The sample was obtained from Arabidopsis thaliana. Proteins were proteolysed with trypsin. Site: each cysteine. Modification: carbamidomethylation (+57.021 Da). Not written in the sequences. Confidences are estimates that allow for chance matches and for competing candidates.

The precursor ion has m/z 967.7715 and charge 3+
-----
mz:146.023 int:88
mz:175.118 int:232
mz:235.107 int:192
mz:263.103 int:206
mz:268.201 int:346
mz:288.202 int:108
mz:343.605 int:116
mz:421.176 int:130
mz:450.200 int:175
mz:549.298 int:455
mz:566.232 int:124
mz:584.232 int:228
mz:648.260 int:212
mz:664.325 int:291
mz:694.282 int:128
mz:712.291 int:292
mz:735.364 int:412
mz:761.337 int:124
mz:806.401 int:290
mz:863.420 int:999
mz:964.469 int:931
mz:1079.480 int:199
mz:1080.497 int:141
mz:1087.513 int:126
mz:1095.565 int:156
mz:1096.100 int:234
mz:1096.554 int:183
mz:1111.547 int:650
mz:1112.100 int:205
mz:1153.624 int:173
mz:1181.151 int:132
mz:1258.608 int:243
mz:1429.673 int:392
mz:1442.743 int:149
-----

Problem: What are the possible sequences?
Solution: DFTGYQPSSDNFIGNFFTGAADSSSLR (confidence 99%)

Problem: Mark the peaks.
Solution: y1 (175.118); a2 (235.107); b2 (263.103); y2 (288.202); b4 (421.176); internal-TGYQ (450.200); y5 (549.298); b5-18 (566.232); b5 (584.232); internal-PSSDNF (648.260); y6 (664.325); b6-18 (694.282); b6 (712.291); y7 (735.364); y8 (806.401); y9 (863.420); y10 (964.469); y11 (1111.547); y12 (1258.608); y14 (1429.673)